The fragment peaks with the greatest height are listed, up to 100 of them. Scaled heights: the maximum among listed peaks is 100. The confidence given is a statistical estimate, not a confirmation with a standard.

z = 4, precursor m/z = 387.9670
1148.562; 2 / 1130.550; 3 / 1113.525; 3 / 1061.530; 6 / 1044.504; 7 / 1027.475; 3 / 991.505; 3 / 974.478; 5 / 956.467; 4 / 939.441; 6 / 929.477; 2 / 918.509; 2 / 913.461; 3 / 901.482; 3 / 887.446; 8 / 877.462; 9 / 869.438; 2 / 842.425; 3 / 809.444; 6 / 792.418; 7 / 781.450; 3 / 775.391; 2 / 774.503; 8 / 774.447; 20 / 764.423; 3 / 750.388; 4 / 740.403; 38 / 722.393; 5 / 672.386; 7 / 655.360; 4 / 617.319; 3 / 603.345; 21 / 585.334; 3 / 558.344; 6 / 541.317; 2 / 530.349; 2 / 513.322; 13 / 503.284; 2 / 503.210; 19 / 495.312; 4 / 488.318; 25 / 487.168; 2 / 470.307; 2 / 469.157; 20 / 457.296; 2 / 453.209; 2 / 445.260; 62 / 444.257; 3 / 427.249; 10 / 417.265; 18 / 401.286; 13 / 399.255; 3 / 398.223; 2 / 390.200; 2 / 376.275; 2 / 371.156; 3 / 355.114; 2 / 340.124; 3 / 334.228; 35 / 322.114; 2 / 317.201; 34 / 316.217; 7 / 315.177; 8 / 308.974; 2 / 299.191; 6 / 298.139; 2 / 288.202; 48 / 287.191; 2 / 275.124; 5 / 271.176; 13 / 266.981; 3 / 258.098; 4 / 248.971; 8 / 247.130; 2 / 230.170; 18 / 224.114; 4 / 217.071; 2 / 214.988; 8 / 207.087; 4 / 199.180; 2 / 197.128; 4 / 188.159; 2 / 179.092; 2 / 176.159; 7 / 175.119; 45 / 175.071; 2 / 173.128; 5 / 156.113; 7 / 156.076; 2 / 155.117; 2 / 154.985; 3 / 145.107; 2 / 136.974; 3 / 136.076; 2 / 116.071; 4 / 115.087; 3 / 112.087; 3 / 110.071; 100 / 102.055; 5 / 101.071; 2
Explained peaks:
m/z 175.12: y1
m/z 288.20: y2
m/z 401.29: y3
m/z 488.32: y4
m/z 603.35: y5
m/z 740.40: y6
m/z 877.46: y7
m/z 991.51: y8
m/z 317.20: b1
m/z 445.26: b2
m/z 558.34: b3
m/z 672.39: b4
m/z 809.44: b5
m/z 1061.53: b7
m/z 1148.56: b8
m/z 271.18: y2-NH3
m/z 470.31: y4-H2O
m/z 585.33: y5-H2O
m/z 722.39: y6-H2O
m/z 974.48: y8-NH3
m/z 427.25: b2-H2O
m/z 541.32: b3-NH3
m/z 655.36: b4-NH3
m/z 792.42: b5-NH3
m/z 929.48: b6-NH3
m/z 1044.50: b7-NH3
m/z 1130.55: b8-H2O
m/z 417.27: a2
m/z 530.35: a3
m/z 781.45: a5
m/z 247.13: HH-CO internal
m/z 275.12: HH internal
m/z 322.11: HDS-H2O internal
m/z 340.12: HDS internal
m/z 453.21: HDSI internal
m/z 101.07: immonium Q
m/z 110.07: immonium H
m/z 112.09: immonium R-NH3
m/z 230.17: intact tag
Peptide: [+229.1629]-SQINHHDSILR
Match confidence: 99%
Alternatives: nothing close
PTMs: a TMT 6/10/11-plex tag on the N-terminus
Calculated mass: 1547.8371 Da
Intensity explained: 64%
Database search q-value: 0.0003
Protein: Dystroglycan (NEMVEDRAFT_v1g237734, A7REW4)
Location: 309-319
Precursor neutral mass: 1547.839 Da

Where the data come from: The analysed material came from Nematostella vectensis. Digestion was done with trypsin. MS/MS acquired on Q Exactive.